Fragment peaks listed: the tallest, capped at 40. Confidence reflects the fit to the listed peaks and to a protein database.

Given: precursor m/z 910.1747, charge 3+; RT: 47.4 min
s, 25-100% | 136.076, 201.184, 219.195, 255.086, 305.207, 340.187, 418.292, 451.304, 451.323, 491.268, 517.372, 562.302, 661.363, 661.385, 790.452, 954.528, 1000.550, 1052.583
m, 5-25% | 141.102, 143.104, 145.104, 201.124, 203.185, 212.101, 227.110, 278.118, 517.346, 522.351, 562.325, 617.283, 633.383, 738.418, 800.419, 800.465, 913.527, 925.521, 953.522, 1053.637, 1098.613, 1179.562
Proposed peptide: [iTRAQ8plex]-LVSEGYVLTVLAPNDEAMAK[iTRAQ8plex]
Match confidence: 90%
Close rivals: none close
Monoisotopic mass: 2727.4978 Da; Explained intensity: 26%; Cleavages seen: 7 of 19; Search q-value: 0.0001; Order not fixed by the main ion series: S3-G5, L8-M18
Annotation:
451.323,y1 +K[iTRAQ8plex]
522.351,y2 +A
418.292,b1 +[iTRAQ8plex]-L
517.372,b2 +V
790.452,b5 +SEG
953.522,b6 +Y
1052.583,b7 +V
925.521,a6
136.076,imm Y

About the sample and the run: Sample: Arachis hypogaea. Sample conditions: run type: fraction series; material: shell; extract: high-pH reversed-phase peptide fraction; itraq channels: mixed treatment conditions. The protein sample was treated with trypsin for digestion. Run on TripleTOF 5600.